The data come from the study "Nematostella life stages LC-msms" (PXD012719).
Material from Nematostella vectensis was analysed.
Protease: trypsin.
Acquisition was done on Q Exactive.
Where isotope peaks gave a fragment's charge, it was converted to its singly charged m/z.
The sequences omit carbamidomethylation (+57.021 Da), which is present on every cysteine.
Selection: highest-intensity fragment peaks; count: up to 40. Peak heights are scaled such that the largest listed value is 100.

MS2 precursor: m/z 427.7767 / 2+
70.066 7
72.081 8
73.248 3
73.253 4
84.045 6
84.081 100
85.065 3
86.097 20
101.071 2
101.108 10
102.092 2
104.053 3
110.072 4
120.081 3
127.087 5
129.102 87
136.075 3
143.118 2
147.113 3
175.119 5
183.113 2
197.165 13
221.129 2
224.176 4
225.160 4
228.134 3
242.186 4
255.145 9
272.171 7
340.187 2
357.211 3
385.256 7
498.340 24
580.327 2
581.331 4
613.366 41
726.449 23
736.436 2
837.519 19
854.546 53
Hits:
1. KIDLPIR 80%
2. KIDLIPR 20%
These differ by one swap of neighbours.
Neutral mass: 853.539 Da
Explained peaks, assuming the first:
175.119 y1
385.256 y3
498.340 y4
613.366 y5
726.449 y6
242.186 b2
357.211 b3
224.176 b2-H2O
225.160 b2-NH3
340.187 b3-NH3
101.108 a1
854.546 prec
70.066 imm P
84.081 imm K-NH3
86.097 imm L/I